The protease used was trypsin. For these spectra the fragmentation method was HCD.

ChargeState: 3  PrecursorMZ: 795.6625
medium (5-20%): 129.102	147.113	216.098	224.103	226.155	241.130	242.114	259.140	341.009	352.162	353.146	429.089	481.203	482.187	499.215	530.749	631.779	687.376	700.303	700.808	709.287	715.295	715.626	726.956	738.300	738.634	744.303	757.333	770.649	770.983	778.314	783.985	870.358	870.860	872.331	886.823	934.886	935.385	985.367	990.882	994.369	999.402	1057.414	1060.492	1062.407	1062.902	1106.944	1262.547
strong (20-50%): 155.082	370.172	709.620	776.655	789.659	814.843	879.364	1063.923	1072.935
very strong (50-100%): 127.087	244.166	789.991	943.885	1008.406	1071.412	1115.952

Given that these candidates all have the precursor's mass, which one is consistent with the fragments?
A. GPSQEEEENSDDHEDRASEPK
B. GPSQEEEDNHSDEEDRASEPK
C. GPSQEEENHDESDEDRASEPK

GPSQEEEDNHSDEEDRASEPK, candidate B. A count of matched b and y ions gives 13 for A, 20 for B and 15 for C.

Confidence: high
Fragment assignments: 244.166 = y2 | 789.991 = precursor-NH3+++ | 943.885 = y16++ | 1008.406 = y17++ | 1115.952 = y19++ | 127.087 = a2 | 1071.412 = b19++ | 155.082 = b2 | 789.659 = precursor-H2O+++ | 879.364 = y15++ | 1063.923 = y18-NH3++ | 776.655 = y20+++ | 814.843 = y14++ | 370.172 = b4 | 1062.902 = b19-NH3++ | 999.402 = y17-H2O++ | 242.114 = b3 | 757.333 = y13++ | 352.162 = b4-H2O | 935.385 = y16-H2O++ isotope | 226.155 = y2-H2O | 499.215 = b5 | 870.860 = y15-H2O++ isotope | 715.626 = y18+++ isotope | 530.749 = y9++ | 744.303 = y19+++ | 224.103 = b3-H2O | 870.358 = y15-H2O++ | 1062.407 = b19-H2O++ | 934.886 = y16-H2O++ | 1106.944 = y19-H2O++ | 129.102 = y1-H2O | 687.376 = y6 | 700.808 = y12++ isotope | 1060.492 = y9 | 1262.547 = y11 | 631.779 = y11++ | 353.146 = b4-NH3 | 216.098 = SQ internal | 872.331 = b8 | 715.295 = y18+++ | 482.187 = b5-NH3 | 700.303 = y12++ | 481.203 = b5-H2O | 147.113 = y1